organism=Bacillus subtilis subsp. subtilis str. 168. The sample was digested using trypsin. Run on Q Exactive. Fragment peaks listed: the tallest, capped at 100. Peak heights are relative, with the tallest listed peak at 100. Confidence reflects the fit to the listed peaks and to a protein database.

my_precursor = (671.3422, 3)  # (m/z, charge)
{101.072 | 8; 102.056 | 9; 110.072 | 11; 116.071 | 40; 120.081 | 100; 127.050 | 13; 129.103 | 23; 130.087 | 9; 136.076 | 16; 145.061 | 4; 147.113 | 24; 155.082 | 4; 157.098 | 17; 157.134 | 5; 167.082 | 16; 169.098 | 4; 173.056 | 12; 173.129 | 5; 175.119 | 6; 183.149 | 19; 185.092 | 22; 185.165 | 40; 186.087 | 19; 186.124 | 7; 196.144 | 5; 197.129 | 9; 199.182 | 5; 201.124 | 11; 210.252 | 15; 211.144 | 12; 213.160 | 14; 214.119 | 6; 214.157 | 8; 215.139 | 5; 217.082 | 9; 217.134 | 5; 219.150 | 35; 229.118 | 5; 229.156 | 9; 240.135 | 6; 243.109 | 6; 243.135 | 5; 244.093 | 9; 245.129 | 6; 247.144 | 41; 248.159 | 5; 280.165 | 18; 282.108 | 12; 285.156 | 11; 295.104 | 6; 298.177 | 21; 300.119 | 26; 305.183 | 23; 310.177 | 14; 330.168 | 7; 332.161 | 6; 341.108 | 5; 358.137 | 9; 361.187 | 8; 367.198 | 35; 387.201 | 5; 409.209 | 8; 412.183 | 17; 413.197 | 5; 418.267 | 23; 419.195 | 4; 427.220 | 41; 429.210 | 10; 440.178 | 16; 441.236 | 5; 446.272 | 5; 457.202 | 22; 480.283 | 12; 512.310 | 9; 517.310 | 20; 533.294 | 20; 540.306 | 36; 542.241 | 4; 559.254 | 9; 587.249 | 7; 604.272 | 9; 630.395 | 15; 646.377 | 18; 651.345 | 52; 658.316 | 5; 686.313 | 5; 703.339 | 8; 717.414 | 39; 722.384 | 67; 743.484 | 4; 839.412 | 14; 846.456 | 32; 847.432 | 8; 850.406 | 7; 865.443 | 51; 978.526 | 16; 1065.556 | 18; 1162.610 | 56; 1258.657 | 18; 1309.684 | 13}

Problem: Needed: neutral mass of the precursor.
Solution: 2011.005 Da, where the mass equals 3 times (m/z − 1.00728).

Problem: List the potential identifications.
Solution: GDANVFVFPSLE[+14.0157]AGNIGYK - 90%

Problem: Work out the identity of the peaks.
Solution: y1 147.11; y2 310.18; y3 367.20; y4 480.28; y6 651.35; y7 722.38; y8 865.44; y9 978.53; y10 1065.56; y11 1162.61; y12 1309.68; b2 173.06; b3 244.09; b4 358.14; b5 457.20; b6 604.27; b7 703.34; b8 850.41; y1-H2O 129.10; y1-NH3 130.09; y8-H2O 847.43; b4-NH3 341.11; b5-NH3 440.18; b6-NH3 587.25; b7-NH3 686.31; a2 145.06; a5 429.21; int(AGN) 243.11; int(PSL-H2O) 280.17; int(ANV) 285.16; int(PSL) 298.18; int(FPS) 332.16; int(NVF) 361.19; int(PSLE[+14.0157]) 441.24; F immonium 120.08; Y immonium 136.08

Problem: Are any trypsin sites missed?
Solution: No missed cleavages.

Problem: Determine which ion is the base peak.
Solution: The ion F immonium accounts for m/z 120.081: the immonium ion of phenylalanine.